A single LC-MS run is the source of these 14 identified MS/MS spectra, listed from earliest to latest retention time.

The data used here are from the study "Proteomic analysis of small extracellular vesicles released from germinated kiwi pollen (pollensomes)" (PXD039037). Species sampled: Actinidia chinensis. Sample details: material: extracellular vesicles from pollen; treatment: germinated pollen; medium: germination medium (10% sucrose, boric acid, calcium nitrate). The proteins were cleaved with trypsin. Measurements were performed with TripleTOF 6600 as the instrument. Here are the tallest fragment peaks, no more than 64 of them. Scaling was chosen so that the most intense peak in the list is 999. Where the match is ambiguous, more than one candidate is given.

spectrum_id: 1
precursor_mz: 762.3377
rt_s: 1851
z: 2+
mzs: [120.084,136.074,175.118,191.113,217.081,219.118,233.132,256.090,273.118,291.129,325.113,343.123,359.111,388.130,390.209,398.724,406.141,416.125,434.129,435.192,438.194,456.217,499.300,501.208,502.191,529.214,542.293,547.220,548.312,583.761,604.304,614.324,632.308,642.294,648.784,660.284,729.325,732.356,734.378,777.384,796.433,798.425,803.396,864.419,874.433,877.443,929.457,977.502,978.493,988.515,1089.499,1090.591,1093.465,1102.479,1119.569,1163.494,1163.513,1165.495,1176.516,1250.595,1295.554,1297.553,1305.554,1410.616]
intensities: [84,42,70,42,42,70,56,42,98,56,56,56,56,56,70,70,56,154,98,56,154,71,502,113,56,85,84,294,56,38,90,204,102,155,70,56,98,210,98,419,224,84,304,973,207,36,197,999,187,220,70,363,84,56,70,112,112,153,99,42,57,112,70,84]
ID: FAESC[Carbamidomethyl]MYSPIYR (90%)
Modified residues: carbamidomethylation on C5
Matched peaks: 120.084: imm F; 136.074: imm Y; 175.118: y1; 435.192: b4; 456.217: y7-H2O++; 548.312: y4; 798.425: y6; 929.457: y7; 1089.499: y8; 1176.516: y9; 1305.554: y10
Likely interfering peptide: ADRDESSPYAAMLAAQDVSQR, 3+, precursor 761.02. Ions: 390.209: y3; 604.304: y5; 803.396: y7; 874.433: y8; 1163.494: b11

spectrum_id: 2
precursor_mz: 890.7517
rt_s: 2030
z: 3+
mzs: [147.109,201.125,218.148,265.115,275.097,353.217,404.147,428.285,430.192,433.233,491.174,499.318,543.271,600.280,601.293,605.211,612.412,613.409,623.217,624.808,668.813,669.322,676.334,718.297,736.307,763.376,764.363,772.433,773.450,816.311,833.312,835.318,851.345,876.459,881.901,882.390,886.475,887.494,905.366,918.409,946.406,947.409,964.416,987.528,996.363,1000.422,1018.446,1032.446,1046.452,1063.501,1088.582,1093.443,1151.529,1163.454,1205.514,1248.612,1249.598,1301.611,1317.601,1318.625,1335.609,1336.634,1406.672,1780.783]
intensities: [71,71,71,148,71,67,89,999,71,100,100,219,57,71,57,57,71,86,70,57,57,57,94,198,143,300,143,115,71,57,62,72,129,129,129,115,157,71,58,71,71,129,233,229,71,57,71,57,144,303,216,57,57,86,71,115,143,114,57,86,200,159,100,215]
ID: EYESNIDIVSNASC[Carbamidomethyl]TTNC[Carbamidomethyl]LAPLAK (99%)
Modified residues: carbamidomethylation on C14 and carbamidomethylation on C18
Matched peaks: 201.125: y2-NH3; 218.148: y2; 265.115: a2; 275.097: b2-H2O; 353.217: int. APLA; 404.147: b3-H2O; 428.285: y4; 430.192: int. SNID; 491.174: b4-H2O; 499.318: y5; 605.211: b5-H2O; 612.412: y6; 624.808: y11++; 718.297: b6-H2O; 736.307: b6; 772.433: y7; 851.345: b7; 886.475: y8; 946.406: b8-H2O; 947.409: b8-NH3; 964.416: b8; 987.528: y9; 1046.452: b9-NH3; 1063.501: b9; 1088.582: y10; 1248.612: y11; 1317.601: b12-H2O; 1318.625: y12-NH3; 1335.609: b12; 1406.672: y13

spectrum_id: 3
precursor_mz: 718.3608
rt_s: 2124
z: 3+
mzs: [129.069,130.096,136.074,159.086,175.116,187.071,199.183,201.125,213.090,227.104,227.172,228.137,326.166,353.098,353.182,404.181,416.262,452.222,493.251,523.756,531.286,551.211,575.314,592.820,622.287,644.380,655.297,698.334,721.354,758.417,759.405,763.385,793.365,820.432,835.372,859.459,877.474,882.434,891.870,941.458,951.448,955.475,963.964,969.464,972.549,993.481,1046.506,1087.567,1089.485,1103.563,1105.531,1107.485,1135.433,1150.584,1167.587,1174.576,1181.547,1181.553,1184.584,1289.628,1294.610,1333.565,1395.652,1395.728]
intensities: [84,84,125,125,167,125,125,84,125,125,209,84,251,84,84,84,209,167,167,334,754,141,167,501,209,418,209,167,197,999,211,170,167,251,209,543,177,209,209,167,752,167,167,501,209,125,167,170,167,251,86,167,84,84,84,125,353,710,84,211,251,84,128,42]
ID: ILC[Carbamidomethyl]MHGGLSPDLTNLDQIR (90%)
Modified residues: carbamidomethylation on C3
Matched peaks: 175.116: y1; 199.183: a2; 201.125: int. LS; 227.172: b2; 416.262: y3; 531.286: y4; 592.820: y10++; 644.380: y5; 655.297: b5; 698.334: b13++; 758.417: y6; 859.459: y7; 882.434: b8; 951.448: b9-H2O; 963.964: y17++; 969.464: b9; 972.549: y8; 1087.567: y9; 1167.587: y10-NH3; 1181.547: b11; 1294.610: b12; 1395.652: b13

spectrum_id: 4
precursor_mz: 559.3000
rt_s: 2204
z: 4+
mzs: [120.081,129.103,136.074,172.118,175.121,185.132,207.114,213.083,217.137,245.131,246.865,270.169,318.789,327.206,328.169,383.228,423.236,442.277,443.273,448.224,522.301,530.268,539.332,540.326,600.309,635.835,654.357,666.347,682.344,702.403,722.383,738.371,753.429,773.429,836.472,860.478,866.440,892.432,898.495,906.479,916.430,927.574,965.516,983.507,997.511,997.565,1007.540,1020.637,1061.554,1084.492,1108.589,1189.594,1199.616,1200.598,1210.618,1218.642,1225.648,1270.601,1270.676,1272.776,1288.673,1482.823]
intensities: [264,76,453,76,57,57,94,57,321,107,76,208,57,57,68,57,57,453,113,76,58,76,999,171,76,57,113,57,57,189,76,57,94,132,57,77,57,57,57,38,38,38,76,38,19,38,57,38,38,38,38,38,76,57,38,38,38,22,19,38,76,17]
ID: MIPTKPMVVETFSAYPPLGR (95%)
Modified residues: none
Matched peaks: 120.081: imm F; 136.074: imm Y; 175.121: y1; 217.137: a2; 245.131: b2; 270.169: y5++; 327.206: int. PTK; 328.169: int. PMV; 442.277: y4; 522.301: y5-NH3; 539.332: y5; 702.403: y6; 722.383: b13-H2O++; 773.429: y7; 860.478: y8; 898.495: b8; 997.565: b9; 1007.540: y9; 1108.589: y10; 1210.618: b11-NH3

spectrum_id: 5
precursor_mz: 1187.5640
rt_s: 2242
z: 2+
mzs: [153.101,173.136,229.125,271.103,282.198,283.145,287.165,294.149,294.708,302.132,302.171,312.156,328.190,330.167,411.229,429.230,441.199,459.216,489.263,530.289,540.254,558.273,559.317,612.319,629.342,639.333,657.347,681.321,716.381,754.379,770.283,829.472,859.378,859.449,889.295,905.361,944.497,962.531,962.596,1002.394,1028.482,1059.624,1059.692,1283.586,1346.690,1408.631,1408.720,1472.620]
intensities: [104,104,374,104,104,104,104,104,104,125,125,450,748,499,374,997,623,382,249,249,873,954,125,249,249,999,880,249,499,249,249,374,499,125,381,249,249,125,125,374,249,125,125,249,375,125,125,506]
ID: ETVVEVPNC[Carbamidomethyl]SWEDIGGLENVK (90%)
Modified residues: carbamidomethylation on C9
Matched peaks: 302.171: a3; 312.156: b3-H2O; 330.167: b3; 411.229: b4-H2O; 429.230: b4; 489.263: y4; 540.254: b5-H2O; 558.273: b5; 629.342: a6; 639.333: b6-H2O; 657.347: b6; 716.381: y7; 754.379: b7; 829.472: y8; 859.378: y15++; 944.497: y9; 1028.482: b9; 1283.586: b11-H2O

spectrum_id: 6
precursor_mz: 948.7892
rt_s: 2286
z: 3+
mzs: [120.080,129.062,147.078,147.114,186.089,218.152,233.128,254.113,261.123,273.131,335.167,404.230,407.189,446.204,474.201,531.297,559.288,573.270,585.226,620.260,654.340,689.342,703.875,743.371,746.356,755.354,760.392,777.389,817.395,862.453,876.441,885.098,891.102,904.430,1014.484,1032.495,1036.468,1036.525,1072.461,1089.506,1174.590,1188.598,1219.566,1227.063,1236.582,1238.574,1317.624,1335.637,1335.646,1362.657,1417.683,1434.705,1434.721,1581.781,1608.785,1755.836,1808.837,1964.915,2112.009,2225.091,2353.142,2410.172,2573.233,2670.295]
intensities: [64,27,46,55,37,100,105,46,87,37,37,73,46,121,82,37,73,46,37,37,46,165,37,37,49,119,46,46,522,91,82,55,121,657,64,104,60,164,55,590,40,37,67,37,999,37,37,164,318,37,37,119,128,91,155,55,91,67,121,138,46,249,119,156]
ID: SSPYGQIFRPDNFVFGQSGAGNNWAK (99%)
Modified residues: none
Matched peaks: 120.080: imm F; 147.078: a2; 147.114: y1; 186.089: int. GQ; 218.152: y2; 233.128: int. PY-CO; 254.113: b3-H2O; 261.123: int. PY; 404.230: y3; 446.204: int. PYGQ; 474.201: b5-H2O; 559.288: int. PYGQI; 573.270: int. PDNFV; 620.260: b6; 689.342: y6; 746.356: b13-H2O++; 755.354: b13++; 817.395: y8; 904.430: y9; 1014.484: b18++; 1032.495: y10; 1036.525: b9; 1089.506: y11; 1219.566: y12-NH3; 1236.582: y12; 1317.624: y13-H2O; 1335.646: y13; 1362.657: b12; 1608.785: b14; 1755.836: b15; 1808.837: y17; 1964.915: y18; 2112.009: y19; 2225.091: y20; 2353.142: y21; 2410.172: y22; 2573.233: y23; 2670.295: y24

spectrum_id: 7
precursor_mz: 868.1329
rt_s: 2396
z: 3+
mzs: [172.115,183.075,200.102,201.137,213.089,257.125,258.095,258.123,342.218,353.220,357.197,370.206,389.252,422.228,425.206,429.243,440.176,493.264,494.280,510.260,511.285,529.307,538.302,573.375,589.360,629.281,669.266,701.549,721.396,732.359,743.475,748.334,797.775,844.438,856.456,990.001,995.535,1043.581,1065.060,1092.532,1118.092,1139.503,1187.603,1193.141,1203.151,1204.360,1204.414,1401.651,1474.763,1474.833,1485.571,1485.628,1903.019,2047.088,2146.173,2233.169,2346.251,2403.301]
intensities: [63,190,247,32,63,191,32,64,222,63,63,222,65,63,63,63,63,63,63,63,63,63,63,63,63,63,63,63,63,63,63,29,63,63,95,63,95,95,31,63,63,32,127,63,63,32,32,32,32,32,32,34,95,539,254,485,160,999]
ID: AQGLSVGSSLVEEDKLDLATSLLEK (90%)
Modified residues: none
Matched peaks: 183.075: b2-NH3; 200.102: b2; 257.125: b3; 370.206: b4; 538.302: b6-H2O; 589.360: y5; 995.535: y18++; 1065.060: y20-NH3++; 1193.141: y23-H2O++; 1903.019: y17; 2047.088: y19; 2146.173: y20; 2233.169: y21; 2346.251: y22; 2403.301: y23

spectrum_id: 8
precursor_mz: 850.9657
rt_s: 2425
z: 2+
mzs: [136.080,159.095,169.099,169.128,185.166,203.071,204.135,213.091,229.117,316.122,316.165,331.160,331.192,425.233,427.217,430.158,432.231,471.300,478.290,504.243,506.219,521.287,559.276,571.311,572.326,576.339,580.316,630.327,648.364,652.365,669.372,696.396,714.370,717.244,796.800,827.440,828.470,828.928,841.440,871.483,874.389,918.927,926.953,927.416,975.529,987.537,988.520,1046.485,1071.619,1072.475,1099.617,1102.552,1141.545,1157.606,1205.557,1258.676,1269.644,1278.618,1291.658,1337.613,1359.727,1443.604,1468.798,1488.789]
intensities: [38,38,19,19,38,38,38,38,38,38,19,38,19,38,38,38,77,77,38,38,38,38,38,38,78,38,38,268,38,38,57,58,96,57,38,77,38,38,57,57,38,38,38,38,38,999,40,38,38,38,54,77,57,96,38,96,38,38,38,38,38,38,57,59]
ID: LVETTGIPFLPTPMGK (90%)
Modified residues: none
Matched peaks: 185.166: a2; 204.135: y2; 229.117: int. VE; 425.233: b4-H2O; 432.231: y4; 471.300: int. IPFL; 630.327: y6; 696.396: b7-H2O; 987.537: y9; 1071.619: b10; 1258.676: y12; 1359.727: y13; 1488.789: y14

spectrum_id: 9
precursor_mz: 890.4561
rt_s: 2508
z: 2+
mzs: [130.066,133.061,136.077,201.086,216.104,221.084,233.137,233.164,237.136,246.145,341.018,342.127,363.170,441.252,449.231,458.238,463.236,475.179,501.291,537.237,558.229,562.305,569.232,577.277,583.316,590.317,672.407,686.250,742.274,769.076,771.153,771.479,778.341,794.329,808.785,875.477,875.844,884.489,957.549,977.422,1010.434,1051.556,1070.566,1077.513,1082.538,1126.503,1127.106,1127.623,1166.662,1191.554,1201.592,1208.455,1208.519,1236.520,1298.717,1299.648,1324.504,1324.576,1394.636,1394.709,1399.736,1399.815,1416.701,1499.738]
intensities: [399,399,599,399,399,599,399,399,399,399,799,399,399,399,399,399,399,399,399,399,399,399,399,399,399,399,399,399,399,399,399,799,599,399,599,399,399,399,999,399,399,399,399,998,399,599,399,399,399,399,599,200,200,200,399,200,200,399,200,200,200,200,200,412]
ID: IIAEYIWIGGSGMDVR (90%)
Modified residues: none
Matched peaks: 136.077: imm Y; 577.277: y5; 590.317: b5; 778.341: y8; 1077.513: y10

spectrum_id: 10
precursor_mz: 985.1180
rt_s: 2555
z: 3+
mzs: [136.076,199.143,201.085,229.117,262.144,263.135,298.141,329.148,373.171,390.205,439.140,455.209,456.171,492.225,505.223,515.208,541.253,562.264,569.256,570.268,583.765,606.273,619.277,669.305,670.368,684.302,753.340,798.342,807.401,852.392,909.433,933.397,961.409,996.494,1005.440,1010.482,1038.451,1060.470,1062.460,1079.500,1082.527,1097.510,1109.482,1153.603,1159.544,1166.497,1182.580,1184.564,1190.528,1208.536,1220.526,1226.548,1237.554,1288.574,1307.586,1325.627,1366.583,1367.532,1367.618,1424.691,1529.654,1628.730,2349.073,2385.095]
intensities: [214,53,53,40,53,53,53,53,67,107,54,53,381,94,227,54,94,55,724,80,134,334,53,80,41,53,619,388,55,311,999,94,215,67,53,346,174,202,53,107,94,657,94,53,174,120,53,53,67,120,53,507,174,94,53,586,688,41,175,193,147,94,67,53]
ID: NPDEIPWGEAGAEYVVESTGVFTDQDK (95%)
Modified residues: none
Matched peaks: 136.076: imm Y; 199.143: int. VV; 201.085: int. EA; 229.117: int. VE; 262.144: y2; 329.148: int. EAGA; 373.171: y3-NH3; 390.205: y3; 439.140: b4-NH3; 456.171: b4; 505.223: y4; 569.256: b5; 606.273: y5; 753.340: y6; 852.392: b7; 909.433: y8; 1010.482: y9; 1038.451: b9; 1079.500: y10-H2O; 1097.510: y10; 1109.482: b10; 1166.497: b11; 1208.536: y11-H2O; 1220.526: b12-NH3; 1226.548: y11; 1237.554: b12; 1307.586: y12-H2O; 1325.627: y12; 1366.583: b13; 1424.691: y13; 1529.654: b14; 1628.730: b15; 2385.095: y22

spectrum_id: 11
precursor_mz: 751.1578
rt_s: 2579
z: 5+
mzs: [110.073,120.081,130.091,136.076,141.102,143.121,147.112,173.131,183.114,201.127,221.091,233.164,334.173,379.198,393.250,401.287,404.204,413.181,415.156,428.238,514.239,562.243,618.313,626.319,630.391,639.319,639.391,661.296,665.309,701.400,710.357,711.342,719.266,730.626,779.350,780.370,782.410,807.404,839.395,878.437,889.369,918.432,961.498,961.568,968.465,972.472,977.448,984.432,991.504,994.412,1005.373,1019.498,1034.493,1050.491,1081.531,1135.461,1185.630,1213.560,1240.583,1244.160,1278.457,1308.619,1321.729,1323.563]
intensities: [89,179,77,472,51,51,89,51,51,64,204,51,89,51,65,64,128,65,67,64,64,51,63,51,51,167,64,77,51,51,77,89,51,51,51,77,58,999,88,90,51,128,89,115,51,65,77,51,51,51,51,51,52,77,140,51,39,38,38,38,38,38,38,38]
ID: YGLDDDTVDFIGHALALHKDDNYLDQPAMDFVK (90%)
Modified residues: none
Matched peaks: 110.073: imm H; 120.081: imm F; 136.076: imm Y; 147.112: y1; 221.091: b2; 334.173: b3; 393.250: y3; 404.204: y7++; 639.319: y5; 661.296: int. PAMDFV; 710.357: y6; 807.404: y7; 918.432: y8-NH3; 968.465: y16++; 991.504: y26+++; 994.412: b9; 1050.491: y9; 1213.560: b22++; 1240.583: y22-H2O++; 1308.619: y11-H2O

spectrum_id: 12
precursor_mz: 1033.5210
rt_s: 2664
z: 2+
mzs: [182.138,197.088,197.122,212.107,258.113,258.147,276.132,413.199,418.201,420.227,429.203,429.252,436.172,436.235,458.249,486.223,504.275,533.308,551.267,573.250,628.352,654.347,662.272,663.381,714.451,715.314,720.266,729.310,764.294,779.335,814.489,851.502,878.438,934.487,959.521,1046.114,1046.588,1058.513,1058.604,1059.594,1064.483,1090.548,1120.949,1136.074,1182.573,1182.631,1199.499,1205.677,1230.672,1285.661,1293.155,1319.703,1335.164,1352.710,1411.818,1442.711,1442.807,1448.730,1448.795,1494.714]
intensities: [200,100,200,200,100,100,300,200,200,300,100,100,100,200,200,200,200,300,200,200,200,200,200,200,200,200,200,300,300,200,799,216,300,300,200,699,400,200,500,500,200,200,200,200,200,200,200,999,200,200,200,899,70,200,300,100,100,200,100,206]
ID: EFQVNENFPFPIALSWK (90%)
Modified residues: none
Matched peaks: 420.227: y3; 429.252: int. FPIA; 533.308: y4; 729.310: b6-H2O; 814.489: y7; 1058.604: y9; 1205.677: y10; 1319.703: y11; 1448.730: y12

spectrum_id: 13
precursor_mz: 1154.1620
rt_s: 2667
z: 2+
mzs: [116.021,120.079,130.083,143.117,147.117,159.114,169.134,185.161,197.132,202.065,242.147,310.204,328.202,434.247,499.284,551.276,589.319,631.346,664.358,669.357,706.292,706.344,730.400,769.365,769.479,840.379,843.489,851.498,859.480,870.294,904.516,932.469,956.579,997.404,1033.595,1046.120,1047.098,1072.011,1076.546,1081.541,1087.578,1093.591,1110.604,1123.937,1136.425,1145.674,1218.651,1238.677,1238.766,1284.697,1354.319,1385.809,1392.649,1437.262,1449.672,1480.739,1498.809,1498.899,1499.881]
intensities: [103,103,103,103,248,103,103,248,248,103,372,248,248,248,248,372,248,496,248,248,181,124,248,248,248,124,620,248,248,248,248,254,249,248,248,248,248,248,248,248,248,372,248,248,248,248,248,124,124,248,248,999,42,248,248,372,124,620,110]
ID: QIINSGPVITSQLLLVDEVIR (90%)
Modified residues: none
Matched peaks: 242.147: b2; 499.284: y4-NH3; 631.346: y5; 730.400: y6; 843.489: y7; 904.516: b9-H2O; 956.579: y8; 1033.595: y19++; 1093.591: b11-NH3; 1110.604: b11; 1145.674: precursor-NH3++; 1238.677: b12; 1385.809: y12; 1498.899: y13

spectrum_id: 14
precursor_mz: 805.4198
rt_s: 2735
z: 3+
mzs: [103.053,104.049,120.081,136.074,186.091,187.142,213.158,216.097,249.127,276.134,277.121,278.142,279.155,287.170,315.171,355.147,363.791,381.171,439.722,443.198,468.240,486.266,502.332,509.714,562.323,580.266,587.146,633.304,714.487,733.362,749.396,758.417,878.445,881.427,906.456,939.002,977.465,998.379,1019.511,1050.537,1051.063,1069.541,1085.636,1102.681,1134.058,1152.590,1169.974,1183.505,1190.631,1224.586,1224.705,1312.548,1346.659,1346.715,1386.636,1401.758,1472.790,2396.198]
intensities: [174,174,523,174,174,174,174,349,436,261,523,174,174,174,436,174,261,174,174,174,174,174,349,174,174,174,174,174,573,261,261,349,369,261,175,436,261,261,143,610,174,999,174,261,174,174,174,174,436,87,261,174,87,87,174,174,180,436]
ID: SGAVPDPASTDNAEFQIVLTIIR (90%)
Modified residues: none
Matched peaks: 120.081: imm F; 216.097: b3; 287.170: a4; 315.171: b4; 381.171: int. PDPA; 502.332: y4; 714.487: y6; 1050.537: y19++; 1102.681: y9; 1183.505: b13; 1312.548: b14